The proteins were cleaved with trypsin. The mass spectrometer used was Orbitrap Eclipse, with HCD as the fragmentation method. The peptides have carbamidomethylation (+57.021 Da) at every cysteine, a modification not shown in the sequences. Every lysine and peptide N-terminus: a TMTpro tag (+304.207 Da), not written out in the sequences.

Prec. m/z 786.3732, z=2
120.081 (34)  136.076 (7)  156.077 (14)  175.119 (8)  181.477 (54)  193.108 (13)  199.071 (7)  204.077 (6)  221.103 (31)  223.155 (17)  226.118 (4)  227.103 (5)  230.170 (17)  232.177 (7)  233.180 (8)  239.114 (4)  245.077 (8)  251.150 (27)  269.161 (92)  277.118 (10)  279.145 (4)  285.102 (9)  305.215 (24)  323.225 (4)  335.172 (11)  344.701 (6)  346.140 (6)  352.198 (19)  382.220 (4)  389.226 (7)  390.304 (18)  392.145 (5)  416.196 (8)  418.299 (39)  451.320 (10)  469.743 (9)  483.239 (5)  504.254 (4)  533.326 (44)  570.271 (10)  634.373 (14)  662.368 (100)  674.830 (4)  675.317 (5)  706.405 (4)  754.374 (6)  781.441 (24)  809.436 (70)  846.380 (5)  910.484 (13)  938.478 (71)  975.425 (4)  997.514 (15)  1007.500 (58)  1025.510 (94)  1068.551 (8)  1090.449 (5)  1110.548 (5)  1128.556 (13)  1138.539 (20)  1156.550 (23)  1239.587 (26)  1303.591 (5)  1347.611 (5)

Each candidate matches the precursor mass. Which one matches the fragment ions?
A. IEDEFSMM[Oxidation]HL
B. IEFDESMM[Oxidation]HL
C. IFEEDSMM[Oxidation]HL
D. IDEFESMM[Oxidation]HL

D fits best.

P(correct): 99%
Fragment matches: {"y2 +HL": 269.161, "y3 +M[Oxidation]": 416.196, "b1 +I": 418.299, "b2 +D": 533.326, "b3 +E": 662.368, "b4 +F": 809.436, "b5 +E": 938.478, "b6 +S": 1025.510, "b7 +M": 1156.550, "b8 +M[Oxidation]": 1303.591, "y2-H2O": 251.150, "y3-CH4SO": 352.198, "y4-CH4SO": 483.239, "y5-CH4SO": 570.271, "y7-CH4SO": 846.380, "y8-CH4SO": 975.425, "y9-CH4SO": 1090.449, "b6-H2O": 1007.500, "b7-H2O": 1138.539, "b8-CH4SO": 1239.587, "a1": 390.304, "a3": 634.373, "a4": 781.441, "a5": 910.484, "a6": 997.514, "a7": 1128.556, "p-CH4SO^2": 754.374, "internal DE": 245.077, "internal EF": 277.118, "internal M[Oxidation]H": 285.102, "internal DEF": 392.145, "imm. F": 120.081, "tag ion": 305.215}